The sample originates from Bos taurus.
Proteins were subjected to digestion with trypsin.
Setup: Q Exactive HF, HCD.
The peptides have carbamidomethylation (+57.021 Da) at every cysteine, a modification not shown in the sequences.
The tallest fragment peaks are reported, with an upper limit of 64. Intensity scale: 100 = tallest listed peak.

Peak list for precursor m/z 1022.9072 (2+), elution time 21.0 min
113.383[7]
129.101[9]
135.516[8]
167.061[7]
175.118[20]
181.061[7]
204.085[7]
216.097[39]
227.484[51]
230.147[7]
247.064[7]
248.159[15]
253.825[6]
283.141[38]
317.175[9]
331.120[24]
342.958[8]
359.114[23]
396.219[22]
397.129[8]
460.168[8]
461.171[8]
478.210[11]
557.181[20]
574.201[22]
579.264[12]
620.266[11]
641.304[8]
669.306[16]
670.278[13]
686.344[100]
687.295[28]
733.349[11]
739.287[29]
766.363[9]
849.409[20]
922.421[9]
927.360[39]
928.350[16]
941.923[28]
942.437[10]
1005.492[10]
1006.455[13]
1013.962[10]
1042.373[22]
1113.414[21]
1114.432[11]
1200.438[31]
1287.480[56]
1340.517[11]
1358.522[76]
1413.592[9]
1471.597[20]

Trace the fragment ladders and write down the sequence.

From precursor m/z 1022.9072 and charge 2+, the neutral mass comes to 2043.800 Da.

Reading the y ions from the C-terminus, with water plus a proton (19.018) as the start:
y2 248.159: +229.141 = a gap (could be K + T, in either order)
y4 478.210: +230.051 = tentatively D + D
y5 579.264: +101.054 = T
y6 739.287: +160.023 = C(+57.02)
y8 927.360: +188.073 = a gap (could be G + M, or S + T, in either order)
y9 1042.373: +115.013 = D
y10 1113.414: +71.041 = A
y11 1200.438: +87.024 = S
y12 1287.480: +87.042 = S
y13 1358.522: +71.042 = A
y14 1471.597: +113.075 = L/I
Delta (MH+ - last y): 573.21 = a gap (residues unknown)

b ions in order from the N-terminus, measured from a proton (1.007):
b2 216.097: +215.090 = a gap (could be N + T, or Q + S, in either order)
b3 331.120: +115.023 = D
b4 460.168: +129.048 = E
b5 574.201: +114.033 = N
b6 687.295: +113.094 = L/I

Result: [215.090]DENLASSAD[188.073]CT[230.051][229.141], incomplete where a mass is shown. L = Leu or Ile.

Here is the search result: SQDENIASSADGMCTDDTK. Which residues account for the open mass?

215.090: SQ, 215.091 by calculation
188.073: GM, 188.062 by calculation
230.051: DD, 230.054 by calculation
229.141: TK, 229.143 by calculation
Whole peptide: calculated 2043.800 Da, measured 2043.800.

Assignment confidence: high
Explained peaks:
248.159: y2 +TK
478.210: y4 +DD
579.264: y5 +T
739.287: y6 +C
927.360: y8 +GM
1042.373: y9 +D
1113.414: y10 +A
1200.438: y11 +S
1287.480: y12 +S
1358.522: y13 +A
1471.597: y14 +I
216.097: b2 +SQ
331.120: b3 +D
460.168: b4 +E
574.201: b5 +N
687.295: b6 +I
129.101: y1-H2O
230.147: y2-H2O
1340.517: y13-H2O
557.181: b5-NH3
670.278: b6-NH3